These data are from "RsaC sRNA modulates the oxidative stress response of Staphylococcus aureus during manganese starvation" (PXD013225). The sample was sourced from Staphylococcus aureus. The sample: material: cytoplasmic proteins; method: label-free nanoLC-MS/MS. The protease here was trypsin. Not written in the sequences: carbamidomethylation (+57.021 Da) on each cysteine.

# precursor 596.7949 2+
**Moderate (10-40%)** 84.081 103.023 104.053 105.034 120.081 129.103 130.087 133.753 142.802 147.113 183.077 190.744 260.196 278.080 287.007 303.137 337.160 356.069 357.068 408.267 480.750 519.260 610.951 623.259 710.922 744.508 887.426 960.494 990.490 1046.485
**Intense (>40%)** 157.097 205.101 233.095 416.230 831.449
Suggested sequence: TMEPTRQAMK (highly likely, 90%)
Theoretical neutral mass: 1191.5740 Da; Error: +1.0 ppm; Explained intensity: 53%; Neutral mass: 1191.575 Da; Residues the ladder does not order: T1-M2, P4-M9
Peak assignments: 84.081 (immonium K-NH3), 104.053 (immonium M), 129.103 (y1-H2O), 130.087 (y1-NH3), 147.113 (y1), 205.101 (a2), 233.095 (b2), 416.230 (y7^2), 480.750 (y8^2), 831.449 (y7), 960.494 (y8)